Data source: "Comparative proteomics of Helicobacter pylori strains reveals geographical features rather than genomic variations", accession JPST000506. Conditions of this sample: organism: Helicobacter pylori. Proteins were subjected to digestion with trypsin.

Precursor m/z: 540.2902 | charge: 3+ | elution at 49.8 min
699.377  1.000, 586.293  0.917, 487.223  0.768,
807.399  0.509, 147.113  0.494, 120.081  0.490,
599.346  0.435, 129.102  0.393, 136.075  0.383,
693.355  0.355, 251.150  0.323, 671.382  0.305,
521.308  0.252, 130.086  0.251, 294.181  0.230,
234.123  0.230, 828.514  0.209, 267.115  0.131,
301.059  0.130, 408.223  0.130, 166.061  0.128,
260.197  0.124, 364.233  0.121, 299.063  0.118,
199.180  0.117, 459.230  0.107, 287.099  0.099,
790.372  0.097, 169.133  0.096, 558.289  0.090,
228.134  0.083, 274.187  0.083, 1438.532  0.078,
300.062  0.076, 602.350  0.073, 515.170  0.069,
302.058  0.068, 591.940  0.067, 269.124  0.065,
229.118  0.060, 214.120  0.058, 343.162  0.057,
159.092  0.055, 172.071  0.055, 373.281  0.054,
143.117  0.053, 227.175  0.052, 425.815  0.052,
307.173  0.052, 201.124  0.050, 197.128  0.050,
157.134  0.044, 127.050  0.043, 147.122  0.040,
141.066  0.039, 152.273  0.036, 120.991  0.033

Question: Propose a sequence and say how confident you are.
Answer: {"SRNEVLLNGDINFK": "99%"}

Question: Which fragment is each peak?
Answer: 699.377 (b(6)+), 586.293 (b(5)+), 487.223 (b(4)+), 807.399 (y(7)+), 147.113 (y(1)+), 120.081 (Imm-F), 129.102 (y(1)-H2O+), 693.355 (y(6)+), 671.382 (a(6)+), 521.308 (y(4)+), 130.086 (y(1)-NH3+), 294.181 (y(2)+), 408.223 (y(3)+), 199.180 (int LL-CO), 459.230 (a(4)+), 287.099 (int NGD), 790.372 (y(7)-NH3+), 228.134 (int LN), 229.118 (int EV), 343.162 (int NEV), 172.071 (int NG), 227.175 (int LL), 201.124 (int EV-CO)

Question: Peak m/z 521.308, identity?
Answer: The signal at m/z 521.308 corresponds to y(4)+, namely the last 4 residues (INFK), charge 1+.

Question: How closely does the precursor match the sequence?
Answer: Theoretical m/z 540.2898; mass error +0.8 ppm.